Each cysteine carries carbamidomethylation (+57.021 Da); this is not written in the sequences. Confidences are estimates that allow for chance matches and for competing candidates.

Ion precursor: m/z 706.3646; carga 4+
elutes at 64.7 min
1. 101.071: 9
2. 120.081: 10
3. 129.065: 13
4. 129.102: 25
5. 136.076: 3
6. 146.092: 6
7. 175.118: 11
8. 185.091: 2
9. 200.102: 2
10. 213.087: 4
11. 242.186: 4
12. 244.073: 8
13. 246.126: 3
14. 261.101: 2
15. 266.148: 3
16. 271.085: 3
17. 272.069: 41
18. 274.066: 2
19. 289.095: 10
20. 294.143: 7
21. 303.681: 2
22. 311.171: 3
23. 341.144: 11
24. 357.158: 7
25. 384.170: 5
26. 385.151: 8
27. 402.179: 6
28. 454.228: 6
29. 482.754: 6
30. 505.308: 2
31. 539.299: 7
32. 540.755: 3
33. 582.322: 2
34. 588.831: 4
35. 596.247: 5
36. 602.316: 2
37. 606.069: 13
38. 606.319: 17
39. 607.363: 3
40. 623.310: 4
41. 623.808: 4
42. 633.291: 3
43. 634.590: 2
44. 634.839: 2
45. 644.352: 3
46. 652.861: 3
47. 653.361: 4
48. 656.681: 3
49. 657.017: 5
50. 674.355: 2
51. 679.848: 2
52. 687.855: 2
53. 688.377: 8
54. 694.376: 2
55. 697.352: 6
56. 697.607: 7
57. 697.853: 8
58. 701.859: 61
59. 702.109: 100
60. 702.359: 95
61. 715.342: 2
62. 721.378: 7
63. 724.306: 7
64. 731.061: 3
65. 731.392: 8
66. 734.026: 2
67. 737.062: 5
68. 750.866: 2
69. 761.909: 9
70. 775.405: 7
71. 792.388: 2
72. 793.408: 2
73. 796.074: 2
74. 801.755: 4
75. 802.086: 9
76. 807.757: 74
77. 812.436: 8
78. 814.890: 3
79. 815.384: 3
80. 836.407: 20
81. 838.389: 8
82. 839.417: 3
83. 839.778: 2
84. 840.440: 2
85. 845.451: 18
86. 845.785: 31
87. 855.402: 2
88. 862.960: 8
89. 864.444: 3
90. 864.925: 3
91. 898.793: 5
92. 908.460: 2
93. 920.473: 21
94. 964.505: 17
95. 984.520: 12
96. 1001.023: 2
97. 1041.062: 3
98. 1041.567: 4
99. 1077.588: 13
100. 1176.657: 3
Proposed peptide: QCLPDQLKDTTFAQVLKDDTTTKR
Chance of being right: 99%
Precursor error: +0.5 ppm; Explained intensity: 81%; Species: Homo sapiens; Order not fixed by the main ion series: T21-K23
Fragment matches:
y1 175.118
y4 505.308
y5 2+ 303.681
y6 721.378
y7 836.407
y8 964.505
y8 2+ 482.754
y9 1077.588
y9 2+ 539.299
y10 1176.657
y10 2+ 588.831
y11 2+ 652.861
y12 2+ 688.377
y13 2+ 761.909
y14 2+ 812.436
y15 2+ 862.960
y16 2+ 920.473
y17 2+ 984.520
y17 3+ 656.681
y18 2+ 1041.062
y18 3+ 694.376
y19 3+ 737.062
y20 3+ 775.405
y21 3+ 807.757
y21 4+ 606.069
y22 3+ 845.451
y23 3+ 898.793
b2 289.095
b3 402.179
b7 855.402
y11-NH3 2+ 644.352
b2-H2O 271.085
b2-NH3 272.069
b3-H2O 384.170
b3-NH3 385.151
b5-H2O 596.247
b6-H2O 724.306
b9-H2O 2+ 540.755
b12-H2O 2+ 715.342
b13-H2O 2+ 750.866
b14-H2O 2+ 814.890
b14-NH3 2+ 815.384
a1 101.071
a2 261.101
p-H2O 4+ 701.859
p-NH3 4+ 702.109
int. PD-CO 185.091
int. AQ 200.102
int. PD 213.087
int. LK 242.186
int. PDQ 341.144
int. LPDQ 454.228
int. PDQLK 582.322
int. PDQLKD 697.352
imm(F) 120.081
y21 4+ iso1 606.319
y11 2+ iso1 653.361
y17 3+ iso1 657.017
p-NH3 4+ iso1 702.359
y22 3+ iso1 845.785
y18 2+ iso1 1041.567

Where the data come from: Sample: Homo sapiens. Conditions of this sample: extract: whole proteome; method: triplex SILAC (light/medium/heavy), basic reversed-phase fractionation, Q Exactive; silac mix: light lenalidomide 1 uM, medium lenalidomide 10 uM, heavy DMSO; fraction: 12. Cleavage enzyme: trypsin. Precursor fragmentation: HCD.